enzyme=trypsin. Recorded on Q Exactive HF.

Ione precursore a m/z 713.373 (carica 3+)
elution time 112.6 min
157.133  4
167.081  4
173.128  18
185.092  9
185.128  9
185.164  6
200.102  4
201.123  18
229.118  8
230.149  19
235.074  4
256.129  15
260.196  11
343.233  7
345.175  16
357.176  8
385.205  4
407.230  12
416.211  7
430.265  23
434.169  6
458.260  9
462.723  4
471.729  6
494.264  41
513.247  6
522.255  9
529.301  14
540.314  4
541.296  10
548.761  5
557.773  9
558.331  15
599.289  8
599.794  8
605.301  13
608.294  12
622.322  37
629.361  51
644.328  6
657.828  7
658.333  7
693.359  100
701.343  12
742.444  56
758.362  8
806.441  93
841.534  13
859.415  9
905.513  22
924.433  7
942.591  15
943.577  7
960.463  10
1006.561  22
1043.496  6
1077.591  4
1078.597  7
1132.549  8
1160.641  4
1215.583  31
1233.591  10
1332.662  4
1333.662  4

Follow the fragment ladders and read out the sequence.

Converting the precursor at m/z 713.373 (3+) to neutral mass gives 2137.097 Da.

y series, reading in from the C-terminus, initial value water plus a proton (19.018):
y2 260.196: +241.178 = possibly K + L/I (order not shown)
y3 407.230: +147.034 = M(+15.99)
y4 494.264: +87.034 = S
y5 622.322: +128.058 = Q
y6 693.359: +71.037 = A
y7 806.441: +113.082 = L/I
y8 905.513: +99.072 = V
y9 1006.561: +101.048 = T
y10 1077.591: +71.030 = A
Subtracting the last y ion from MH+: 1060.51 = an unassigned stretch

From a start of one proton (1.007), the b ions read from the N-terminal end:
b2 230.149: +229.142 = possibly K + T (order not shown)
b3 345.175: +115.026 = D
b4 458.260: +113.085 = L/I
b5 529.301: +71.041 = A
b7 701.343: +172.042 = possibly D + G (order not shown)
b8 758.362: +57.019 = G
b9 859.415: +101.053 = T
b10 960.463: +101.048 = T
b12 1132.549: +172.086 = possibly A + T (order not shown)
b13 1233.591: +101.042 = T
b14 1332.662: +99.071 = V

Given the precursor mass, the b ion at 960.463 and the y ion at 1077.591 break bonds that are 101.06 apart: T

Sequence with mass gaps: {229.142}DLA{172.042}GTTTATVLAQSM(+15.99){241.178}. Leu and Ile weigh the same, so both are written L.

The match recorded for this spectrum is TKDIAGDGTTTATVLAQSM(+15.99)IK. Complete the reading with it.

229.142 = TK (calculated 229.143)
172.042 = GD (calculated 172.048)
241.178 = IK (calculated 241.179)
Its calculated mass is 2137.094 Da, and the precursor gives 2137.097.

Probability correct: 0.99
Peak annotations: internal IA-CO at 157.133, internal TV-CO at 173.128, internal IA at 185.128, internal AQ at 200.102, internal TV at 201.123, internal DI at 229.118, b2 at 230.149, internal SM(+15.99) at 235.074, y2 at 260.196, y3-CH4SO at 343.233, b3 at 345.175, internal DIAG at 357.176, y3 at 407.230, a4 at 430.265, internal AQSM(+15.99) at 434.169, b4 at 458.260, b10-H2O 2+ at 471.729, y4 at 494.264, b11-H2O 2+ at 522.255, b5 at 529.301, b12-H2O 2+ at 557.773, y5-NH3 at 605.301, b13-H2O 2+ at 608.294, y5 at 622.322, y6-CH4SO at 629.361, b14-H2O 2+ at 657.828, b14-H2O 2+ isotope at 658.333, y6 at 693.359, b7 at 701.343, y7-CH4SO at 742.444, b8 at 758.362, y7 at 806.441, b9 at 859.415, y8 at 905.513, b10 at 960.463, y9 at 1006.561, b11-H2O at 1043.496, y10 at 1077.591, b12 at 1132.549, y11-H2O at 1160.641, b13-H2O at 1215.583, b13 at 1233.591, b14 at 1332.662, b14 isotope at 1333.662